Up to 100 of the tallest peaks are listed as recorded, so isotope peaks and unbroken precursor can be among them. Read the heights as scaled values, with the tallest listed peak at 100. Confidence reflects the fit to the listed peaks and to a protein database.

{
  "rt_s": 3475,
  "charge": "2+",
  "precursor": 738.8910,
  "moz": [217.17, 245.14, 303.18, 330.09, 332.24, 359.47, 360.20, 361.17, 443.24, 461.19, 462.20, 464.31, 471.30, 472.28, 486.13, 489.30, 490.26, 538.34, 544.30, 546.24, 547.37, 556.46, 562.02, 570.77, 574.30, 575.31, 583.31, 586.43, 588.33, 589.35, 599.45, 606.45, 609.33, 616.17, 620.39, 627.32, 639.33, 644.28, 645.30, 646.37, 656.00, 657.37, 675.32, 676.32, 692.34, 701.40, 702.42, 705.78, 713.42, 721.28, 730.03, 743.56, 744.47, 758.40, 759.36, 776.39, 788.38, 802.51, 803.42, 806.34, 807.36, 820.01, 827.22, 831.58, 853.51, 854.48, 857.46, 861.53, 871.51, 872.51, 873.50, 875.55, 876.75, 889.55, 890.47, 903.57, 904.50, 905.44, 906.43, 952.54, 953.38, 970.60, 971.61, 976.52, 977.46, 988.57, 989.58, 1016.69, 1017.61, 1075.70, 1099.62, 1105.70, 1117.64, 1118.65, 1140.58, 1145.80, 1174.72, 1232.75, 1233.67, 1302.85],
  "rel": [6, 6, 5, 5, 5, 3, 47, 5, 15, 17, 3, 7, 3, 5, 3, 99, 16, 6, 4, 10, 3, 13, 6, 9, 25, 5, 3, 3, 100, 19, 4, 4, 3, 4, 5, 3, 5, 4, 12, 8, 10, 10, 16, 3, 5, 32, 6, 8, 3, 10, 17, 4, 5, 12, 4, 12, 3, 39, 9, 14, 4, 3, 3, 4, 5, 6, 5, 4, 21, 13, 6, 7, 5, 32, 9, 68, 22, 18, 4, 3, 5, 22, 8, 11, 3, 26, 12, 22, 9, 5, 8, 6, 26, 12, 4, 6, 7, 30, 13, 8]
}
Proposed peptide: MISEITTLVEGQR
Match probability: 99%
PTMs: none
Matched intensity: 77%
Bonds covered: 10 of 12
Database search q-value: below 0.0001
Measured neutral mass: 1475.767 Da
Labelled peaks:
| m/z | ion |
|---|---|
| 588.33 | y5 |
| 489.30 | y4 |
| 903.57 | y8 |
| 360.20 | y3 |
| 802.51 | y7 |
| 701.40 | y6 |
| 889.55 | b8 |
| 1232.75 | y11 |
| 1117.64 | b10 |
| 988.57 | b9 |
| 574.30 | b5 |
| 904.50 | y8 M+1 |
| 1016.69 | y9 |
| 970.60 | b9-H2O |
| 871.51 | b8-H2O |
| 589.35 | y5 M+1 |
| 461.19 | b4 |
| 730.03 | parent-H2O²⁺ |
| 490.26 | y4 M+1 |
| 675.32 | b6 |
| 443.24 | b4-H2O |
| 556.46 | b5-H2O |
| 872.51 | b8-H2O M+1 |
| 1233.67 | y11 M+1 |
| 989.58 | b9 M+1 |
| 1118.65 | b10 M+1 |
| 776.39 | b7 |
| 758.40 | b7-H2O |
| 657.37 | b6-H2O |
| 546.24 | a5 |
| 890.47 | b8 M+1 |
| 803.42 | y7 M+1 |
| 1017.61 | y9 M+1 |
| 1099.62 | b10-H2O |
| 971.61 | b9-H2O M+1 |
| 1174.72 | b11 |
| 1145.80 | y10 |
| 702.42 | y6 M+1 |
| 217.17 | a2 |
| 245.14 | b2 |
| 361.17 | y3 M+1 |
| 332.24 | b3 |
| 303.18 | y2 |
| 575.31 | b5 M+1 |
| 472.28 | y4-NH3 |
| 861.53 | a8 |
| 759.36 | b7-H2O M+1 |
| 462.20 | b4 M+1 |
| 676.32 | b6 M+1 |
| 471.30 | y4-H2O |

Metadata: The sample derives from Cutibacterium granulosum DSM 20700. The protein sample was treated with trypsin for digestion. Instrument = Orbitrap Fusion Lumos; fragmentation = CID. Fragment tolerance: 0.5 m/z.